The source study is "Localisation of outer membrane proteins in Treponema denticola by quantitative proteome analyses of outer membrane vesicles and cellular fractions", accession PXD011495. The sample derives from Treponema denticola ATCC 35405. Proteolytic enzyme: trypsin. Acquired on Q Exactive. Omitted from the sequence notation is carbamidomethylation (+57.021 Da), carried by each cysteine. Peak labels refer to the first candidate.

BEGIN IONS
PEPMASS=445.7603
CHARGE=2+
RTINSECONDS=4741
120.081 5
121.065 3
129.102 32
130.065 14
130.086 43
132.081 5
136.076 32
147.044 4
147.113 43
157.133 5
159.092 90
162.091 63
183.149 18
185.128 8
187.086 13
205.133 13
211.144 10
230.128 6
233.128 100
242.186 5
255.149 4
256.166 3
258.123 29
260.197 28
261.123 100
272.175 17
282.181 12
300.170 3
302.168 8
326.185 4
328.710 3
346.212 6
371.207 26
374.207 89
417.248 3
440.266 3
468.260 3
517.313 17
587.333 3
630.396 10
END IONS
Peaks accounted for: y1 = 147.113, y2 = 260.197, y4 = 517.313, y5 = 630.396, b2 = 261.123, b3 = 374.207, y1-H2O = 129.102, y1-NH3 = 130.086, y2-H2O = 242.186, a1 = 162.091, a2 = 233.128, a3 = 346.212, internal AL-CO = 157.133, internal AL = 185.128, internal AW-CO = 230.128, internal ALA = 256.166, internal AW = 258.123, internal WI-CO = 272.175, internal WI = 300.170, internal LAW = 371.207, Y immonium = 136.076, W immonium = 159.092
Peptide: (+26)-YALAWIK 90%
Theoretical neutral mass: 889.5062 Da
Matched intensity: 86%
Bonds covered: 4 of 6
From protein: Lipoprotein (TDE_0186, Q73RA5)
Location: 255-261
Organism: Treponema denticola
Measured neutral mass: 889.506 Da